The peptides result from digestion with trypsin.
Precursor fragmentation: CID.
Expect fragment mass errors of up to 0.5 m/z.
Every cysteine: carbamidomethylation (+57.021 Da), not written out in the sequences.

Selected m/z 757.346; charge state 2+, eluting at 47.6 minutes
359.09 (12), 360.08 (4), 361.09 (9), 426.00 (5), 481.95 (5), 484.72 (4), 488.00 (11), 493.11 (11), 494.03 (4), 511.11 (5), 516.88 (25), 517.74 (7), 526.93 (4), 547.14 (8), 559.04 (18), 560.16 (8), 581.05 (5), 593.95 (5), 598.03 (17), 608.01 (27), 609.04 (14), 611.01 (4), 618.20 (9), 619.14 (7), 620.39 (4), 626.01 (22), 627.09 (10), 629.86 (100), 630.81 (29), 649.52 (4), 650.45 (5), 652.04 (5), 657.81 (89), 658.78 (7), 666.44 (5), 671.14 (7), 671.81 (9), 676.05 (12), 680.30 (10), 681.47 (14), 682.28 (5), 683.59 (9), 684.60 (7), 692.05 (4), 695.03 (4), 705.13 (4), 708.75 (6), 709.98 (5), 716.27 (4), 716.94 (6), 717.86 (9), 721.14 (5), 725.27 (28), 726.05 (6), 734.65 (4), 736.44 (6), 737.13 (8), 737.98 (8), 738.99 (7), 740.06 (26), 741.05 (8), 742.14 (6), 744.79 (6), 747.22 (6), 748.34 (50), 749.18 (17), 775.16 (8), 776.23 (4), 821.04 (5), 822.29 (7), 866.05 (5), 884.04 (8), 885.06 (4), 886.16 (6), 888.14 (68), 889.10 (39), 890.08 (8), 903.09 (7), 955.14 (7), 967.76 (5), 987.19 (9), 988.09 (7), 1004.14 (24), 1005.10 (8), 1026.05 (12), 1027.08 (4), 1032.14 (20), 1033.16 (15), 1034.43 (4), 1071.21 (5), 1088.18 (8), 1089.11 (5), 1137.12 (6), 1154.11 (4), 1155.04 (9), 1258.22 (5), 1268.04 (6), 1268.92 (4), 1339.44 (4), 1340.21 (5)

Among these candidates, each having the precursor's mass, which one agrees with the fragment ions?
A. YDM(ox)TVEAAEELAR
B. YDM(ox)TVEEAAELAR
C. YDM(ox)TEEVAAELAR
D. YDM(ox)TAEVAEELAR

B fits best. Matched b and y ions: 15 for A, 19 for B, 17 for C and 14 for D.

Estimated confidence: firm, 99%
Identified fragments: y3 359.09; y3 iso1 360.08; b3 426.00; y4 488.00; b4 526.93; y5 559.04; y5 iso1 560.16; a5 598.03; b5-H2O 608.01; b5-H2O iso1 609.04; y11 2+ 618.20; b5 626.01; b5 iso1 627.09; y6 629.86; y6 iso1 630.81; b6-H2O 737.13; precursor-H2O 2+ 748.34; b7-H2O 866.05; b7 884.04; b7 iso1 885.06; y8 888.14; y8 iso1 889.10; b8 955.14; y9 987.19; y9 iso1 988.09; b9 1026.05; b9 iso1 1027.08; b10-H2O 1137.12; b10 1155.04; b12 1339.44